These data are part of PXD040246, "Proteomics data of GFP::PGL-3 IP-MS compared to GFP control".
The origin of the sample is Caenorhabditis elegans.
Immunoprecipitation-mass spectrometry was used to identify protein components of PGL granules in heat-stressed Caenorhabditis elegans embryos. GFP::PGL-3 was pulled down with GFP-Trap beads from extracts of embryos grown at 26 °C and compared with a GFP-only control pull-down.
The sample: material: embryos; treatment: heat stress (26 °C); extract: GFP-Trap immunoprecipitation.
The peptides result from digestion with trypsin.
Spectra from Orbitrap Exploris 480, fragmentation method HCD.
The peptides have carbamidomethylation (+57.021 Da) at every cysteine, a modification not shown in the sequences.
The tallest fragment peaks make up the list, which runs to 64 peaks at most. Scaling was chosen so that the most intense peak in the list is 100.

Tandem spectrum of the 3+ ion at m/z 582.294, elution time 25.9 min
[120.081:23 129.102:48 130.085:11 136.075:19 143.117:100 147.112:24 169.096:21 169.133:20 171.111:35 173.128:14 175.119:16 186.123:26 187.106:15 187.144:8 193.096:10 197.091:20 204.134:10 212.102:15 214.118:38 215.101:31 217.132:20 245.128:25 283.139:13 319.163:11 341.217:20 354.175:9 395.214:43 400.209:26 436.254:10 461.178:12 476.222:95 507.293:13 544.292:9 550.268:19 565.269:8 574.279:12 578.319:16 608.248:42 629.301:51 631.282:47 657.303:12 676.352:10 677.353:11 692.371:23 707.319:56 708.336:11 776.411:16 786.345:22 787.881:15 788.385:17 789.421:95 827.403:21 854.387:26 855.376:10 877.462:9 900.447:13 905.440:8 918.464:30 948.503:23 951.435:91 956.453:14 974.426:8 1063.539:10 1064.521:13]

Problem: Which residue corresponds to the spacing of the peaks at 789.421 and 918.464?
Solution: Difference 129.043, in line with glutamate (E) (residue mass 129.043).

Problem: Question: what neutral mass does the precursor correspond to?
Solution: 1743.860 Da, calculated as (m/z − 1.00728) × 3.

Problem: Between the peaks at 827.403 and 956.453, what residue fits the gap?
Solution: The distance between the peaks is 129.050, which fits the residue mass of glutamate (E), 129.043.

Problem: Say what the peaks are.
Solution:
* 147.112 = y1 +K
* 436.254 = y4 +FAA
* 507.293 = y5 +A
* 578.319 = y6 +A
* 692.371 = y7 +N
* 789.421 = y8 +P
* 395.214 = y8^2+
* 918.464 = y9 +E
* 787.881 = y15^2+
* 171.111 = b2 +AV
* 631.282 = b6
* 827.403 = b8 +PV
* 956.453 = b9 +E
* 129.102 = y1-18
* 130.085 = y1-17
* 900.447 = y9-18
* 629.301 = y12-17^2+
* 143.117 = a2
* 283.139 = internal-PNA
* 354.175 = internal-PNAA
* 461.178 = internal-GKDC
* 120.081 = Imm-F
* 788.385 = y15^2+ 13C

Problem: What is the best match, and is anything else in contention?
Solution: AVGKDCPVEPNAAFAAK (0.99)